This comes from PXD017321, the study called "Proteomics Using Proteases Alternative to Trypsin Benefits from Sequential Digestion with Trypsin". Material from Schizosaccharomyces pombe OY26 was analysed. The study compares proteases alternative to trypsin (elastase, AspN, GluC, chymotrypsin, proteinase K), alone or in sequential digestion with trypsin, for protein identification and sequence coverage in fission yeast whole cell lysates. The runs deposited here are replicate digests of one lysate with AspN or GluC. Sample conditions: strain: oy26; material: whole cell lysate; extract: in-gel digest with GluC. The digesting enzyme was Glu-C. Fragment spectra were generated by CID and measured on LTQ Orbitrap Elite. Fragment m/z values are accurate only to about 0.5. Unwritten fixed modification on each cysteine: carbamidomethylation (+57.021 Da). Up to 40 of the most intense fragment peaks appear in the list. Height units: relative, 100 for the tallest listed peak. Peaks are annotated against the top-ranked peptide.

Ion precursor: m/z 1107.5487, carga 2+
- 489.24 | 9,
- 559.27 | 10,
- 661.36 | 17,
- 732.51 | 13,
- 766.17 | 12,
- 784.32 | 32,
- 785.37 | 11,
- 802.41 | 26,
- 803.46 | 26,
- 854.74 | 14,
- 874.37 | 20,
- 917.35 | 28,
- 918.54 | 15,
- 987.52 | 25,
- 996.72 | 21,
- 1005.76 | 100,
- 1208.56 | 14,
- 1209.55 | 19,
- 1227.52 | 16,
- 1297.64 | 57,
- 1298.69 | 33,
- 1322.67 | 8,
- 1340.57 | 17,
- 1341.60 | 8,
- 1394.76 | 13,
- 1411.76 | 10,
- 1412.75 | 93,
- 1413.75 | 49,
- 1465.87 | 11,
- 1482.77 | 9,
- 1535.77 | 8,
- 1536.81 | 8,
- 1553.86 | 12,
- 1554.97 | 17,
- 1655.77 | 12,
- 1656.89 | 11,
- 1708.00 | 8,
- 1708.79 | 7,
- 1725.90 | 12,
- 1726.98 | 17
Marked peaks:
489.24: y5+
559.27: b6+
661.36: y7+
732.51: y8+
784.32: b9-H2O+
785.37: b9-H2O+ iso1
802.41: b9+
874.37: y10+
917.35: b10+
918.54: b10+ iso1
987.52: y11+
1209.55: b13-H2O+
1227.52: b13+
1297.64: y14+
1298.69: y14+ iso1
1322.67: b14-H2O+
1340.57: b14+
1341.60: b14+ iso1
1394.76: b15-NH3+ or y15-H2O+
1411.76: b15+
1412.75: y15+
1413.75: y15+ iso1
1465.87: b16-NH3+
1482.77: b16+
1535.77: b17-H2O+
1553.86: b17+
1655.77: y18+
1656.89: y18+ iso1
1708.00: b19-H2O+
1725.90: b19+
1726.98: y19+
Sequences that fit:
1) ITDSAAGSVDPNVLAAATAGQVGE - 0.90
Theoretical neutral mass: 2213.0812 Da | Mass error: +0.8 ppm | Explained intensity: 74% | Bond coverage: 10 of 23 | From protein: Small ribosomal subunit protein uS2A (rps001, Q9Y7L8) | Location: 242-265 | Protein's organism: Schizosaccharomyces pombe | Order not fixed by the main ion series: I1-A5, G7-V9, P11-V13, T18-A19, G20-E24